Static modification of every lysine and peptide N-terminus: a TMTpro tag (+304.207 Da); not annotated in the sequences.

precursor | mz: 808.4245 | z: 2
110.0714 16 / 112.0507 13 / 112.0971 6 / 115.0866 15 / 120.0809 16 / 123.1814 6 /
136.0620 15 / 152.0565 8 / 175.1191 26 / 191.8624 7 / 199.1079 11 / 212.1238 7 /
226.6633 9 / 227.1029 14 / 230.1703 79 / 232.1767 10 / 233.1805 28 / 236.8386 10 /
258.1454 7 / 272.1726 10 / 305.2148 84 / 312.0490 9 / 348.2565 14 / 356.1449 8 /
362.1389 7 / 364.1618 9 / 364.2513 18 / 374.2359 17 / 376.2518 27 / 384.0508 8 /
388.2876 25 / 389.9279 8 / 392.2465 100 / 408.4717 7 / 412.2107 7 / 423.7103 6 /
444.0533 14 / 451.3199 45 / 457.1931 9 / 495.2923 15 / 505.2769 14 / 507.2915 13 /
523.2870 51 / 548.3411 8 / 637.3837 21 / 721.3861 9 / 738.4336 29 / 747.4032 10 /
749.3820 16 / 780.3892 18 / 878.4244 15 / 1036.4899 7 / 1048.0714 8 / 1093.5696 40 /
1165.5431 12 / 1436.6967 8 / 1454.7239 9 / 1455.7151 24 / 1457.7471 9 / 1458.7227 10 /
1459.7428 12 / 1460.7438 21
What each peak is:
y1: 451.3199
y3: 637.3837
y4: 738.4336
y7: 1093.5696
b1: 392.2465
b2: 523.2870
b4: 749.3820
b5: 878.4244
b7: 1036.4899
b8: 1165.5431
b2-H2O: 505.2769
a1: 364.2513
a2: 495.2923
a4: 721.3861
int(PEQ[+0.9840]): 356.1449
int(PEQ[+0.9840]T): 457.1931
cleaved tag: 305.2148
Potential peptides:
* SMPEQ[+0.9840]TGEK [99%]
Mods: deamidation on Q5 | Chemical formula: C56[13C]14H116N12[15N]4O24S | Theoretical neutral mass: 1614.8420 Da | Mass error: -4.7 ppm | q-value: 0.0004 | Species: Homo sapiens | Residues the ladder does not order: P3-E4

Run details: The sample comes from Homo sapiens. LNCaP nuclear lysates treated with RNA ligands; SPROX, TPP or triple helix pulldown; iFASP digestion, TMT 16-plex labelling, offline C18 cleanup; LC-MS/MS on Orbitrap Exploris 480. Digest: trypsin. Fragmentation was carried out by HCD, with Orbitrap Exploris 480 as the instrument.